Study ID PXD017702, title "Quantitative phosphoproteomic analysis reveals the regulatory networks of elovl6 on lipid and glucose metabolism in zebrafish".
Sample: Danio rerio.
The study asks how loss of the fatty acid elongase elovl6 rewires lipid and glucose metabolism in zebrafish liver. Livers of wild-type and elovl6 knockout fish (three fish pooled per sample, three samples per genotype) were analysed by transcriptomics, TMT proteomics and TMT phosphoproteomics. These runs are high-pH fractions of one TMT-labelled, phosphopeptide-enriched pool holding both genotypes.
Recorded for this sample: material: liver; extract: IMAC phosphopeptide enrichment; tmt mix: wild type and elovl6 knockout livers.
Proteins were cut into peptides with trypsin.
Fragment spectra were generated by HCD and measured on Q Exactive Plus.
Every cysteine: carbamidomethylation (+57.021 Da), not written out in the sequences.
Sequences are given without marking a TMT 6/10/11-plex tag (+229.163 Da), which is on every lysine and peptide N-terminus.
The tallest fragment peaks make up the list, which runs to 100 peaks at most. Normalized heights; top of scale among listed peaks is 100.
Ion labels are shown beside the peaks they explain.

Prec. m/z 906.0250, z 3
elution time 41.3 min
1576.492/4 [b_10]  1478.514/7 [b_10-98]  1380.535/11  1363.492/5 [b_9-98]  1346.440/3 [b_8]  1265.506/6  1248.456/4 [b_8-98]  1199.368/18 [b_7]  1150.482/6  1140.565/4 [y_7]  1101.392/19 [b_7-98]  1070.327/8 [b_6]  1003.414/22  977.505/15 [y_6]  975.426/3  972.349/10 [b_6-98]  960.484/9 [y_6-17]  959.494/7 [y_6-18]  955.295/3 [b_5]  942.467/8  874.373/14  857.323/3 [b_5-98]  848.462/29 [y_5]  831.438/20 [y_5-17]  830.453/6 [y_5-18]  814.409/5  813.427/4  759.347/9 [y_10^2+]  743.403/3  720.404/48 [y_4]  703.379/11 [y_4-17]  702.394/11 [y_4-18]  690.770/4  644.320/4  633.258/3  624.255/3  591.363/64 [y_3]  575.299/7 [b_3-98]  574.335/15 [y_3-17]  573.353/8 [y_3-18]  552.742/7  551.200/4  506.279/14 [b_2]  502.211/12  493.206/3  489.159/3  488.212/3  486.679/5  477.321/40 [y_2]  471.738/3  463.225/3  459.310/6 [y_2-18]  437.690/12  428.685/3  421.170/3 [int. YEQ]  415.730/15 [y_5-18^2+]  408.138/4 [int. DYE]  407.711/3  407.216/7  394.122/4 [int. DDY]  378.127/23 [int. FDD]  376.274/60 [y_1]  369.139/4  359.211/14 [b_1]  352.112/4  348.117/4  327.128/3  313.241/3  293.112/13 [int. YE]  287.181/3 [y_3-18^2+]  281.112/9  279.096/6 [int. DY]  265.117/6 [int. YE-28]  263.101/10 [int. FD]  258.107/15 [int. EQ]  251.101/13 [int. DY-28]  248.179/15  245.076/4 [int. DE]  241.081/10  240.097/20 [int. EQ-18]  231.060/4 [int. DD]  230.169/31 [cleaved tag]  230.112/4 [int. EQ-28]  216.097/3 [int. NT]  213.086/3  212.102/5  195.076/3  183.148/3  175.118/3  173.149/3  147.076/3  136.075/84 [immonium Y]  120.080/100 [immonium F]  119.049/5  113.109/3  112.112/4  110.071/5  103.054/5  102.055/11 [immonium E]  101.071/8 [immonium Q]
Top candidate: EFS(ph)S(ph)DDEFDDYEQENTK
Confidence: very high, 99%
Other candidates: none
Formula: C104[13C]8H162N22[15N]2O50P2
Mass error: -0.9 ppm
Intensity explained: 77%
Bonds covered: 13 of 16
Protein match: Protein RCC2 homolog (rcc2, Q6NYE2)
Protein positions: 28-44
Species: Danio rerio
Observed mass: 2715.053 Da
Order not shown by the fragments: S3-D5